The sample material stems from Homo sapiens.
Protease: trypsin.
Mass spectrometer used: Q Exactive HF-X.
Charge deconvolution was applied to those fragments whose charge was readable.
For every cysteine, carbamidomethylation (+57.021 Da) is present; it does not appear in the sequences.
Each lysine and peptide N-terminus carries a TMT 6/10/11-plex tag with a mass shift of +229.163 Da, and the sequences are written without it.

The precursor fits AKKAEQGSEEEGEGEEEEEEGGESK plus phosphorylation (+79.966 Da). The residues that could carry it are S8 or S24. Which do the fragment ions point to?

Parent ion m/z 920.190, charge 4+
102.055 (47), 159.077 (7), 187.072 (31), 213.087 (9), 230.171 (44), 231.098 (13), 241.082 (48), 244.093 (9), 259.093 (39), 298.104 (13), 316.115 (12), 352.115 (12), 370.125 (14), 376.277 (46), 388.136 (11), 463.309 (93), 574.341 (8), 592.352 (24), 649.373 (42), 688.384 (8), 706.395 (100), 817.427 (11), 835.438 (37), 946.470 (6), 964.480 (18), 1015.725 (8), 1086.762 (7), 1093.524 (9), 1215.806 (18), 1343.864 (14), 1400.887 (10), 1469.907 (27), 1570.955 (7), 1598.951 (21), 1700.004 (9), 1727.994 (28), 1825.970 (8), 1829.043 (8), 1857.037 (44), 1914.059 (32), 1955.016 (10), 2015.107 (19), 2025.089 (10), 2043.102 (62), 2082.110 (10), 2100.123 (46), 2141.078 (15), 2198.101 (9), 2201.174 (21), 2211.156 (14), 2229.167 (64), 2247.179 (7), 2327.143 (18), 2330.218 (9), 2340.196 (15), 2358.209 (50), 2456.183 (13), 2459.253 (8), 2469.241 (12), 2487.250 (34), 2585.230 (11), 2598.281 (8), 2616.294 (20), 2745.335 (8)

S8 is the modified position, so the peptide reads AKKAEQGS[Phospho]EEEGEGEEEEEEGGESK. The observation of y2 at 463.309, y4 at 649.373 and y5 at 706.395 is consistent with S8 and inconsistent with S24.

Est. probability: 0.99
Ion assignments: 102.055: imm E | 159.077: int EG-CO | 187.072: int EG | 230.171: whole tag | 231.098: int EE-CO | 241.082: int EE-H2O | 244.093: int GEG | 259.093: int EE | 298.104: int EEG-H2O | 316.115: int EEG | 370.125: int EEE-H2O | 376.277: y1 | 388.136: int EEE | 463.309: y2 | 574.341: y3-H2O | 592.352: y3 | 649.373: y4 | 688.384: y5-H2O | 706.395: y5 | 817.427: y6-H2O | 835.438: y6 | 946.470: y7-H2O | 964.480: y7 | 1015.725: b3 | 1086.762: b4 | 1093.524: y8 | 1215.806: b5 | 1343.864: b6 | 1400.887: b7 | 1469.907: b8-H3PO4 | 1598.951: b9-H3PO4 | 1727.994: b10-H3PO4 | 1825.970: b10 | 1857.037: b11-H3PO4 | 1914.059: b12-H3PO4 | 1955.016: b11 | 2043.102: b13-H3PO4 | 2100.123: b14-H3PO4 | 2141.078: b13 | 2198.101: b14 | 2229.167: b15-H3PO4 | 2327.143: b15 | 2358.209: b16-H3PO4 | 2456.183: b16 | 2487.250: b17-H3PO4 | 2585.230: b17 | 2616.294: b18-H3PO4 | 2745.335: b19-H3PO4